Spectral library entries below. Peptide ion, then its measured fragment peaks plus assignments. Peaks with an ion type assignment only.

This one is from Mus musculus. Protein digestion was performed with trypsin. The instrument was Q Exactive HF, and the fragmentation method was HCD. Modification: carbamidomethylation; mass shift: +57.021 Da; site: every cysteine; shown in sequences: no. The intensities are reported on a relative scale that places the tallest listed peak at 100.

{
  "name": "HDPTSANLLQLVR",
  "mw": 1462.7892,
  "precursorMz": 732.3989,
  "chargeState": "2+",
  "m_z": [171.112, 175.118, 199.107, 200.140, 225.097, 228.132, 235.081, 253.092, 628.417, 855.539, 1013.605, 1114.641, 1211.703, 1326.735],
  "i": [4.85, 25.46, 4.97, 2.49, 3.01, 4.26, 11.70, 100.00, 2.64, 4.26, 4.51, 5.04, 92.77, 12.70],
  "annotation": ["int(PT-CO)", "y1", "int(PT)", "int(NL-CO)", "a2", "int(NL)", "b2-H2O", "b2", "y5", "y7", "y9", "y10", "y11", "y12"]
}
ID confidence: secure, 99%